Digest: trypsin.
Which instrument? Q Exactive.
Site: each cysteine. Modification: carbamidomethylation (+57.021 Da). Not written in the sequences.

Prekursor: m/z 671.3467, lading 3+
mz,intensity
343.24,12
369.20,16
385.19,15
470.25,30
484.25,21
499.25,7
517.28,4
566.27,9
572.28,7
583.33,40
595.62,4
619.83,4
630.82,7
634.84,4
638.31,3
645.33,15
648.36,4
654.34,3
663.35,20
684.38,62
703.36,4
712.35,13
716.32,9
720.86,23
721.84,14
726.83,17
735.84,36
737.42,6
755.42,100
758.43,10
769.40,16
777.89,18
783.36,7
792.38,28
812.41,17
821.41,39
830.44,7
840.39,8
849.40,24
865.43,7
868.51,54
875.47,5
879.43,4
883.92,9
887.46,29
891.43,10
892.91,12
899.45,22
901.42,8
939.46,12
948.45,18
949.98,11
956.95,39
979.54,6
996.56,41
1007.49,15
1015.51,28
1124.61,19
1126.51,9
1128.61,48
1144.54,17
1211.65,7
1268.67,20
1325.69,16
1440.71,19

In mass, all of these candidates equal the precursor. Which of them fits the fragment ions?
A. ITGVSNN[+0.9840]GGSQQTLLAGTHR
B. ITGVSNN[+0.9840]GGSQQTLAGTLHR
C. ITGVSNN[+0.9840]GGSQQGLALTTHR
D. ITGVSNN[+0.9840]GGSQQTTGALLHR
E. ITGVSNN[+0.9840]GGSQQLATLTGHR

Candidate E. In terms of matched b and y ions, the counts are 16 for A, 16 for B, 15 for C, 15 for D and 20 for E.

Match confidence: near certain
Marked peaks:
369.20,y3
470.25,y4
583.33,y5
634.84,y12^2+
654.34,y13-H2O^2+
663.35,y13^2+
684.38,y6
712.35,y14-NH3^2+
720.86,y14^2+
737.42,y7-H2O
755.42,y7
777.89,y15^2+
783.36,b9-H2O
812.41,y16-H2O^2+
821.41,y16^2+
868.51,y8
899.45,y18^2+
949.98,y19^2+
979.54,y9-NH3
996.56,y9
1124.61,y10
1126.51,b12-H2O
1144.54,b12
1211.65,y11
1268.67,y12
1325.69,y13
1440.71,y14